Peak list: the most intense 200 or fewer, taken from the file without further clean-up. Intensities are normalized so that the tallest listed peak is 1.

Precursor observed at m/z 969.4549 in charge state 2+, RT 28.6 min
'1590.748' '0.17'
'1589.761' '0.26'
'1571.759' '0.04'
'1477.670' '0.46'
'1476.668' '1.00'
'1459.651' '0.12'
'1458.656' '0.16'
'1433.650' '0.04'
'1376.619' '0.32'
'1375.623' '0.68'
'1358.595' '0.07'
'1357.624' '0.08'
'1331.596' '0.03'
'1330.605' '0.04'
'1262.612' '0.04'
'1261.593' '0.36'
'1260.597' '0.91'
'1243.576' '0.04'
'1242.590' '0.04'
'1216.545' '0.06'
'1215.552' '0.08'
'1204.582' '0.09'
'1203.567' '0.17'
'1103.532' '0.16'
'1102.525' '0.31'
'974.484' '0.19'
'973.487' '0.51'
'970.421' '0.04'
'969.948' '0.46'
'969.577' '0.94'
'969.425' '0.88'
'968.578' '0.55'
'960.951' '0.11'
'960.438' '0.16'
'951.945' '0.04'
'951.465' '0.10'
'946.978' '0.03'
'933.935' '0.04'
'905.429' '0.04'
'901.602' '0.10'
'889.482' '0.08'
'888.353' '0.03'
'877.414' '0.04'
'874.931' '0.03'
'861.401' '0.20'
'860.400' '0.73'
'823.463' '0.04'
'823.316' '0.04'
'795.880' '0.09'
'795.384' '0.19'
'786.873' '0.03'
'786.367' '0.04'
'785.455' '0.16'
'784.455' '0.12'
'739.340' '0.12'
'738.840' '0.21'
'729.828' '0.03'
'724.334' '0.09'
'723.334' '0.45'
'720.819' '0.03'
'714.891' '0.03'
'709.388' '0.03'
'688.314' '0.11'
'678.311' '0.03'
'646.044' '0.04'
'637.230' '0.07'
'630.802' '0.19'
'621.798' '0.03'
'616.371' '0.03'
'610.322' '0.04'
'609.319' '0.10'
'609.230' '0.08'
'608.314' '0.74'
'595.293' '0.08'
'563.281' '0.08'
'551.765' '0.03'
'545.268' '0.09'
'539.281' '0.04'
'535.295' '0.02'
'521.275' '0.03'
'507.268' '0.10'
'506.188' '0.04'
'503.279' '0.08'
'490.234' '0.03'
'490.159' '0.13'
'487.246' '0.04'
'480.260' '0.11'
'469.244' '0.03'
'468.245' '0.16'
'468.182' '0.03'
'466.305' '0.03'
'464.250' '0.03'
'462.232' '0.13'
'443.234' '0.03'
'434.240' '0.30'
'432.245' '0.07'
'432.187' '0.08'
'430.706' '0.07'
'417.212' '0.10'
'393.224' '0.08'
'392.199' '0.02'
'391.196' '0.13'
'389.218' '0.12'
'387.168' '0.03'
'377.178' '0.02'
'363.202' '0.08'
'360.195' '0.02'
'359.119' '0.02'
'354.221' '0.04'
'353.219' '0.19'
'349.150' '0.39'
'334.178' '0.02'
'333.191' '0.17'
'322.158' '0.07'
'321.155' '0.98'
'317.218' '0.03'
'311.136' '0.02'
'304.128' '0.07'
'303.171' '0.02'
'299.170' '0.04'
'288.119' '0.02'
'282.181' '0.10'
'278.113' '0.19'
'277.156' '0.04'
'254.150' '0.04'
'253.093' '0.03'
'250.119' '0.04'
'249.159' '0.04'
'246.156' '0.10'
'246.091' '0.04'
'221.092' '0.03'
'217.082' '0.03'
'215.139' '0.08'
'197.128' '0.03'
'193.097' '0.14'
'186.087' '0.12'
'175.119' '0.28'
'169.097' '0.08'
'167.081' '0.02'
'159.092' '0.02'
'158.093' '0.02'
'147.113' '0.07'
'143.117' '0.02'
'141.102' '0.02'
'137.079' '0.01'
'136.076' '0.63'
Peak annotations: 175.119 y1+, 246.156 y2+, 393.224 y3+, 507.268 y4+, 608.314 y5+, 723.334 y6+, 860.400 y7+, 973.487 y8+, 1102.525 y9+, 551.765 y9++, 1203.567 y10+, 1260.597 y11+, 630.802 y11++, 1375.623 y12+, 688.314 y12++, 1476.668 y13+, 738.840 y13++, 1589.761 y14+, 795.384 y14++, 905.429 y16++, 933.935 y17++, 186.087 b3+, 349.150 b4+, 462.232 b5+, 563.281 b6+, 678.311 b7+, 1215.552 b12+, 1330.605 b13+, 490.234 y4-NH3+, 1242.590 y11-H2O+, 1243.576 y11-NH3+, 621.798 y11-H2O++, 1357.624 y12-H2O+, 1358.595 y12-NH3+, 1458.656 y13-H2O+, 729.828 y13-H2O++, 1571.759 y14-H2O+, 786.367 y14-H2O++, 545.268 b6-H2O+, 158.093 a3+, 321.155 a4+, 434.240 a5+, 960.438 prec-H2O++, 193.097 int. GY-CO, 197.128 int. LT-H2O, 215.139 int. LT, 217.082 int. TD, 221.092 int. GY, 249.159 int. YL-CO, 253.093 int. HD, 277.156 int. YL, 278.113 int. GGY, 288.119 int. GTE, 334.178 int. GYL, 391.196 int. GGYL, 468.182 int. HDTN, 136.076 Imm-Y, 137.079 Imm-Y isotope, 322.158 a4+ isotope, 392.199 int. GGYL isotope, 609.319 y5+ isotope, 610.322 y5+ 2nd isotope, 724.334 y6+ isotope, 739.340 y13++ isotope, 786.873 y14-H2O++ isotope, 795.880 y14++ isotope, 861.401 y7+ isotope, 974.484 y8+ isotope, 1103.532 y9+ isotope, 1216.545 b12+ isotope, 1261.593 y11+ isotope, 1376.619 y12+ isotope, 1459.651 y13-H2O+ isotope, 1477.670 y13+ isotope
Top hit: AGGYLTDGTELHDTNFAR
Conf.: very high
Not ruled out: n/a
Monoisotopic mass: 1936.8915 Da; Intensity explained: 67%; Bond coverage: 17 of 17; Measured neutral mass: 1936.895 Da; Stretches of unproven order: none

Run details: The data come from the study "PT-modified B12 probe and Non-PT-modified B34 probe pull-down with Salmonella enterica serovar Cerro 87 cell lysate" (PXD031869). Sample: Salmonella enterica subsp. enterica serovar Cerro. The sample: strain: Cerro 87; material: cell lysate pull-down; medium: LB; treatment: PT-modified DNA probe B12 pull-down. Proteins were subjected to digestion with trypsin. The spectra were recorded on Q Exactive.